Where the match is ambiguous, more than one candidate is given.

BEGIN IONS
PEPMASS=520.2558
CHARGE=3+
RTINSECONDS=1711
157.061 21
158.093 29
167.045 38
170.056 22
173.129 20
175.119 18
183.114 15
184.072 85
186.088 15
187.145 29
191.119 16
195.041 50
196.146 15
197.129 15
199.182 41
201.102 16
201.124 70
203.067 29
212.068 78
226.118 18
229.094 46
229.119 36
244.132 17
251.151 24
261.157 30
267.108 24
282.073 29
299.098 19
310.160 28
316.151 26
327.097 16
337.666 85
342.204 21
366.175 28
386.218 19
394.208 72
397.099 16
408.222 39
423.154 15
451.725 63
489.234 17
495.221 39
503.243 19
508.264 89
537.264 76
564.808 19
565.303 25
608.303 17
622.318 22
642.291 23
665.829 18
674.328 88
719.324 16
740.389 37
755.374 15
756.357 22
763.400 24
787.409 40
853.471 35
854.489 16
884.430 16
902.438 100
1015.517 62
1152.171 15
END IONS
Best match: NNSDLLDIHEFNK
ID confidence: confident, 99%
Error: +2.1 ppm; Residues whose order the peaks leave open: N12-K13
Explained peaks: 201.102 is a2, 201.124 is internal DL-CO, 203.067 is internal SD, 212.068 is b2-NH3, 229.094 is b2, 229.119 is internal DL, 244.132 is y2-NH3, 251.151 is internal IH, 261.157 is y2, 267.108 is internal HE, 299.098 is b3-NH3, 316.151 is internal SDL, 337.666 is y5²⁺, 342.204 is internal DLL, 366.175 is internal DIH, 394.208 is y6²⁺, 408.222 is y3, 451.725 is y7²⁺, 495.221 is internal DIHE, 503.243 is b9-NH3²⁺, 508.264 is y8²⁺, 537.264 is y4, 564.808 is y9²⁺, 622.318 is y10²⁺, 665.829 is y11²⁺, 674.328 is y5, 787.409 is y6, 884.430 is y7-H2O, 902.438 is y7, 1015.517 is y8

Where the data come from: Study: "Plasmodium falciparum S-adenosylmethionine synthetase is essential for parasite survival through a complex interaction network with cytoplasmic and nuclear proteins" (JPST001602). Conditions of this sample: organism: Plasmodium falciparum; strain: NF54; extract: streptavidin pull-down of biotinylated proteins; method: nanoLC-MS/MS Orbitrap Exploris 480 DDA positive mode. Proteins were proteolysed with trypsin. Fragmentation: HCD.